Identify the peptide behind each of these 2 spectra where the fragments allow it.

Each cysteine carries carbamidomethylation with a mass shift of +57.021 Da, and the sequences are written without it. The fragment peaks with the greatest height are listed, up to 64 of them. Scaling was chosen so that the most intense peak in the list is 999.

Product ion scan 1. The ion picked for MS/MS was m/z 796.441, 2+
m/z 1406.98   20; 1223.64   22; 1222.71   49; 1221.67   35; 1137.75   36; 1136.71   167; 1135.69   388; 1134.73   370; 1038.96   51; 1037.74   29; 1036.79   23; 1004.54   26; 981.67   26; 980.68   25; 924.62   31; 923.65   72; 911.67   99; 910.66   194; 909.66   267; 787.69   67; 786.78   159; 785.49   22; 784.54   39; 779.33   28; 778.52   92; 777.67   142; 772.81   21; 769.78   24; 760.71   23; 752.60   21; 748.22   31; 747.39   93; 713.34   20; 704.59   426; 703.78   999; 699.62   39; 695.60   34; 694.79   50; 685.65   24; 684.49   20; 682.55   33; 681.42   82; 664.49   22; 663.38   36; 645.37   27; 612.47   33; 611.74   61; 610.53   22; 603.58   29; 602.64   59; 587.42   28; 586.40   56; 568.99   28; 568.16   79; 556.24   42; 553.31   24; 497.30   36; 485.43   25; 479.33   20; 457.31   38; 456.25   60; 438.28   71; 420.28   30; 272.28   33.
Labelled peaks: 485.43 (b(4)+) | 556.24 (b(5)+) | 681.42 (y(6)-H2O+) | 699.62 (y(6)+) | 786.78 (y(7)+) | 923.65 (y(8)+) | 924.62 (y(8)+ isotope) | 1036.79 (y(9)+)
Interpretation: [Gln->pyro-Glu]-QEMIAIHSVNLLLK, possible
Measured neutral mass: 1590.867 Da

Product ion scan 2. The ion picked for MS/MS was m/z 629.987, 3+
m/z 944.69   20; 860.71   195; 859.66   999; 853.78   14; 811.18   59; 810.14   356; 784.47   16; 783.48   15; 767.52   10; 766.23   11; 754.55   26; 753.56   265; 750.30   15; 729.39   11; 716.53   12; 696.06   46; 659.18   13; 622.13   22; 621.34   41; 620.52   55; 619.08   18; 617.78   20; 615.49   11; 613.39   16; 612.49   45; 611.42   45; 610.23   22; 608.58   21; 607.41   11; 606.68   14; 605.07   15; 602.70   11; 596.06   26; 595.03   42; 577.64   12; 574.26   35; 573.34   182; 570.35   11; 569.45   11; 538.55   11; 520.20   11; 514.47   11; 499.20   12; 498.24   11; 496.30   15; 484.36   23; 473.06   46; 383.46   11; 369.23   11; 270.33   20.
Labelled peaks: 270.33 (b(3)+) | 573.34 (y(15)+++) | 696.06 (y(12)++) | 753.56 (y(13)++) | 810.14 (y(14)++) | 859.66 (y(15)++)
Interpretation: AVVLDEAISQSTQFHDK, probable
Theoretical neutral mass: 1886.9374 Da
Bonds covered: 4 of 16
Measured neutral mass: 1886.939 Da

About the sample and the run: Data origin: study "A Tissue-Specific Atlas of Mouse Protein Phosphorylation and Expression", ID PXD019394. Derived from Mus musculus. The sample: run type: fraction series; material: brain; extract: whole proteome, in-gel tryptic digest; fraction: 1. The peptides result from digestion with trypsin. Setup: LTQ Orbitrap, CID. Low-resolution MS/MS; allow 0.5 m/z on fragment masses.